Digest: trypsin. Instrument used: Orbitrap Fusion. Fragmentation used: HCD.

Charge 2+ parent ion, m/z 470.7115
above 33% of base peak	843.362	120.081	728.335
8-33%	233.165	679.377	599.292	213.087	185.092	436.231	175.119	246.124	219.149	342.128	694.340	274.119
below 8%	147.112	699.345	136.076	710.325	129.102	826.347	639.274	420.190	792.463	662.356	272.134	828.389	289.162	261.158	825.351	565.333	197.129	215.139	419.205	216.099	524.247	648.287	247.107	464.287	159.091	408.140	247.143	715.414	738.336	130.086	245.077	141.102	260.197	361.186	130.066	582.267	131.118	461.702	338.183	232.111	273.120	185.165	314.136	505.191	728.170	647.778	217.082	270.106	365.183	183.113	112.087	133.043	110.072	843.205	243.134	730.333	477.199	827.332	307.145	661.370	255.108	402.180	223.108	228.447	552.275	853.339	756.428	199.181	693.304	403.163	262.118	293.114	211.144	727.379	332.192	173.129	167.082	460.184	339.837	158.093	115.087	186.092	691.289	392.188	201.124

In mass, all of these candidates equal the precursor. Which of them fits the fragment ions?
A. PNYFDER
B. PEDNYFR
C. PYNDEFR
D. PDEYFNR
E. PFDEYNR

Candidate D, PDEYFNR.

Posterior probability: 99%
Peak labels:
m/z 843.362: y6
m/z 120.081: immonium F
m/z 728.335: y5
m/z 599.292: y4
m/z 213.087: b2
m/z 185.092: a2
m/z 436.231: y3
m/z 175.119: y1
m/z 342.128: b3
m/z 136.076: immonium Y
m/z 710.325: y5-H2O
m/z 272.134: y2-NH3
m/z 289.162: y2
m/z 825.351: y6-H2O
m/z 419.205: y3-NH3
m/z 408.140: internal DEY
m/z 245.077: internal DE
m/z 582.267: y4-NH3
m/z 461.702: precursor-H2O 2+
m/z 314.136: a3
m/z 505.191: b4
m/z 217.082: internal DE-CO
m/z 112.087: immonium R-NH3
m/z 477.199: a4
m/z 262.118: internal FN
m/z 293.114: internal EY
m/z 158.093: y1-NH3